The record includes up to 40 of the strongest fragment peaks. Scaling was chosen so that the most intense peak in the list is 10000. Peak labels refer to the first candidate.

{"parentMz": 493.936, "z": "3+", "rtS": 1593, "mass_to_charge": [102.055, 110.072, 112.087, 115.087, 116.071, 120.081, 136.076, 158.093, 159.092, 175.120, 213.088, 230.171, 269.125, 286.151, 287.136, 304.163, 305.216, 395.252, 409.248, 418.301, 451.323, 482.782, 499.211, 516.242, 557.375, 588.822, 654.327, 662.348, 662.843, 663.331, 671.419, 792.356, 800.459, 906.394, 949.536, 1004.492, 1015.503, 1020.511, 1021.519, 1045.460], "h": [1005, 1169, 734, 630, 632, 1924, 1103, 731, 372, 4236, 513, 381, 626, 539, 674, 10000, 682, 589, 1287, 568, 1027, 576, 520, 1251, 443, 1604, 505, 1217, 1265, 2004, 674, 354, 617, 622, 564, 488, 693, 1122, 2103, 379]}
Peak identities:
  102.06 E immonium
  112.09 R-NH3 immonium
  120.08 F immonium
  158.09 y1-NH3
  175.12 y1
  213.09 int PD
  286.15 y2-H2O
  287.14 y2-NH3
  304.16 y2
  305.22 whole tag
  409.25 b4++
  418.30 b1
  482.78 b5++
  499.21 y4-NH3
  516.24 y4
  557.38 b2-NH3
  588.82 b7++
  671.42 b3-NH3
  792.36 y6
  800.46 b4-NH3
  906.39 y7
Best match: [+304.2071]-LRNEFPDER
Reliability: very high, 99%
PTMs: a TMTpro tag on the N-terminus
Molecular formula: C58[13C]7H103N17[15N]2O20
Calculated monoisotopic mass: 1478.7802 Da
Taxon: Mus musculus
Neutral mass: 1478.786 Da
Residues the ladder does not order: P6-D7

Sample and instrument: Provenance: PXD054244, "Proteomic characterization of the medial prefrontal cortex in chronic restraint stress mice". This one is from Mus musculus. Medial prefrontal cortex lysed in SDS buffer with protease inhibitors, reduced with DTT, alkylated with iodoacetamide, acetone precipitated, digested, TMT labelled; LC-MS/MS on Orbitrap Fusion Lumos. Experimental condition: material: medial prefrontal cortex. Proteins were cut into peptides with trypsin. The measurements were made on Orbitrap Fusion Lumos.